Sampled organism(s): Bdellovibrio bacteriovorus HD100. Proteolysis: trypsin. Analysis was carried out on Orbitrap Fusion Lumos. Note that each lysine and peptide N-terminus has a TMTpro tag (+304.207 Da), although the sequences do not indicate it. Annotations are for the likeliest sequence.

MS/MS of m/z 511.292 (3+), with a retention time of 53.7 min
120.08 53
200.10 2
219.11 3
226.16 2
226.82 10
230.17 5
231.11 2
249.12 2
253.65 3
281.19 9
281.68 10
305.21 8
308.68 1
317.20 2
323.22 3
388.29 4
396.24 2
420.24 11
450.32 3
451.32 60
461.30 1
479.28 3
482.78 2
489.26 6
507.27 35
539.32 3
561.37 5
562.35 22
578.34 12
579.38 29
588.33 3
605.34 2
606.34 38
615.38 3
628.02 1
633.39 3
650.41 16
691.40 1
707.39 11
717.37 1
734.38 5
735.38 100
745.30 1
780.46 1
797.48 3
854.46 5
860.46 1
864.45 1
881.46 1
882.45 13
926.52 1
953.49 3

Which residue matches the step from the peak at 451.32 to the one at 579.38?
The difference is 128.06, which corresponds to glutamine (Q), residue mass 128.06.

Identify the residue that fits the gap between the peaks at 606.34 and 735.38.
The gap is 129.04, which matches glutamate (E), residue mass 129.04.

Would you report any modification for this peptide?
No, there is none to report.

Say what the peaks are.
  451.32 y1 +K
  226.16 y1++
  579.38 y2 +Q
  650.41 y3 +A
  797.48 y4 +F
  926.52 y5 +E
  420.24 b1 +D
  507.27 b2 +S
  606.34 b3 +V
  735.38 b4 +E
  882.45 b5 +F
  953.49 b6 +A
  561.37 y2-H2O
  562.35 y2-NH3
  281.68 y2-NH3++
  633.39 y3-NH3
  317.20 y3-NH3++
  780.46 y4-NH3
  489.26 b2-H2O
  588.33 b3-H2O
  717.37 b4-H2O
  864.45 b5-H2O
  479.28 a2
  578.34 a3
  707.39 a4
  854.46 a5
  200.10 int. AQ
  219.11 int. FA
  120.08 imm F
  305.21 tag ion

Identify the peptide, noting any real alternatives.
#1 DSVEFAQK (secure, 99%)

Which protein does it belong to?
Phosphoglycerate kinase (pgk, P62410), residues 131 to 138.